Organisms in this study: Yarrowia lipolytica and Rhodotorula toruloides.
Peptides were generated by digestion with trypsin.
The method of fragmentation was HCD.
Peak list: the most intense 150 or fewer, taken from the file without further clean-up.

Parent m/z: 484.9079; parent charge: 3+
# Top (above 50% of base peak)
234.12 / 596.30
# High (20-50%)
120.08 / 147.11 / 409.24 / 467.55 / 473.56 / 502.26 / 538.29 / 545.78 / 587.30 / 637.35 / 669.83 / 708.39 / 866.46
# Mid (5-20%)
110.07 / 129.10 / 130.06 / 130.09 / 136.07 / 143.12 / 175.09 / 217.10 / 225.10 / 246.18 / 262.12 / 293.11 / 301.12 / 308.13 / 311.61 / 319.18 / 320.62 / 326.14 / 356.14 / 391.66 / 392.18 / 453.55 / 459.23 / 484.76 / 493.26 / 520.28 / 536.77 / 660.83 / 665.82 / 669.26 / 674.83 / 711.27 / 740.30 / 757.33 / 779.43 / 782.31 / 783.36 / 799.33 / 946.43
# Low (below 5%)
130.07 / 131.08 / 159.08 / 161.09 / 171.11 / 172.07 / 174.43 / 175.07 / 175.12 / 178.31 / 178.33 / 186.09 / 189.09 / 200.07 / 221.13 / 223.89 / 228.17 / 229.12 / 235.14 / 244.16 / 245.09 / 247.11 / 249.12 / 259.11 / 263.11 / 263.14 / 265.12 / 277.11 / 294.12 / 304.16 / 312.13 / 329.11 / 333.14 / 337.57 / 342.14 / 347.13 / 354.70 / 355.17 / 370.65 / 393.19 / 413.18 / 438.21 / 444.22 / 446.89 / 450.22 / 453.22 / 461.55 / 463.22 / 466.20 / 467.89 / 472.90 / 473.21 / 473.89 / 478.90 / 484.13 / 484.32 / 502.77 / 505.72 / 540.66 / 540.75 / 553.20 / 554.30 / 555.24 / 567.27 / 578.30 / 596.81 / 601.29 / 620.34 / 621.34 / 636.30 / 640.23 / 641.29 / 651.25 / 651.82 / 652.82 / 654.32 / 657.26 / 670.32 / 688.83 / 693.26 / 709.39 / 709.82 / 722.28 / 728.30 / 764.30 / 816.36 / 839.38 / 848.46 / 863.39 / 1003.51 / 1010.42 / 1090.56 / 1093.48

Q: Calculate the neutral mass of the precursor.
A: 1451.702 Da, obtained as 3 × (m/z − 1.00728).

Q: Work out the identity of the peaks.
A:
  596.30 y11^2+
  234.12 a2
  502.26 y9^2+
  538.29 y4
  866.46 y8
  545.78 y10^2+
  669.83 y12^2+
  708.39 y6
  120.08 imm. F
  637.35 y5
  147.11 y1
  587.30 y11-H2O^2+
  409.24 y3
  779.43 y7
  136.07 imm. Y
  493.26 y9-H2O^2+
  110.07 imm. H
  246.18 y2
  660.83 y12-H2O^2+
  225.10 int(SH)
  129.10 y1-H2O
  536.77 y10-H2O^2+
  520.28 y4-H2O
  130.09 y1-NH3
  262.12 b2
  326.14 int(TSH)
  319.18 y5^2+
  308.13 int(TSH-H2O)
  143.12 int(AV-CO)
  799.33 b8-NH3
  392.18 int(VEY)
  293.11 int(EY)
  596.81 y11^2+ isotope
  413.18 int(TSHS)
  1003.51 y9
  446.89 y12^3+
  312.13 int(SHS)
  245.09 b2-NH3
  354.70 y6^2+
  478.90 prec-H2O^3+
  728.30 b7-NH3
  189.09 int(TS)
  1090.56 y10
  463.22 int(AVEY)
  816.36 b8
  502.77 y9^2+ isotope
  235.14 int(YV-CO)
  229.12 int(VE)
  221.13 int(FT-CO)
  249.12 int(FT)
  171.11 int(AV)
  265.12 int(EY-CO)
  473.21 int(FTSH)
  657.26 b6-NH3
  709.39 y6 isotope
  263.14 int(YV)
  159.08 int(SA)
  294.12 int(SHS-H2O)
  131.08 int(SA-CO)
  161.09 int(TS-CO)

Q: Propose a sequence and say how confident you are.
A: NFTSHSAAVEYVK 99%